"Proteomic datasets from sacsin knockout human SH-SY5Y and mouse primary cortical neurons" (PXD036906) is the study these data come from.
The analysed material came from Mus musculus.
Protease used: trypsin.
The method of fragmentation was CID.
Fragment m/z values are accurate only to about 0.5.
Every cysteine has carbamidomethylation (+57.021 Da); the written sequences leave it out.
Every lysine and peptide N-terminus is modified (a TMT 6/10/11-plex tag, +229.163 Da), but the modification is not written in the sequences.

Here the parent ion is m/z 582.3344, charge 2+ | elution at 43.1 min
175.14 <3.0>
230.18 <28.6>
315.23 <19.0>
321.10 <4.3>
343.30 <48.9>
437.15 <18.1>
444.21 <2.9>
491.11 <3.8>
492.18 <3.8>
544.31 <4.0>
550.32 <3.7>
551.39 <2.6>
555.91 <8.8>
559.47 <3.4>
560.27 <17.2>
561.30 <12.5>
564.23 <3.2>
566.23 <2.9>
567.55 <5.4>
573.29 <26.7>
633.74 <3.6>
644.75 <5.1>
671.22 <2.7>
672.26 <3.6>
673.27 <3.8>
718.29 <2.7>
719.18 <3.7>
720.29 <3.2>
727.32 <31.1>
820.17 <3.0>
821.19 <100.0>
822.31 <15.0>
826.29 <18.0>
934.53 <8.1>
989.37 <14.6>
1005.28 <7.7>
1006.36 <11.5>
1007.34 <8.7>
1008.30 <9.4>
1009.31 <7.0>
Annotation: 175.14 = y1 +R, 437.15 = y3 +VY, 566.23 = y4 +E, 821.19 = y7 +PSA, 343.30 = b1 +L, 727.32 = b5, 826.29 = b6 +V, 989.37 = b7 +Y, 321.10 = y2-NH3, 315.23 = a1, 573.29 = parent-H2O^2, 822.31 = y7 M+1
ID: LPSAEVYR, probable
Elemental formula: C50[13C]4H87N12[15N]O15
Theoretical neutral mass: 1162.6549 Da
Mass error: -0.6 ppm
Protein: Son of sevenless homolog 1 (Sos1, Q62245)
Residues: 569-576
Organism: Mus musculus
Measured neutral mass: 1162.654 Da
Order not fixed by the main ion series: P2-A4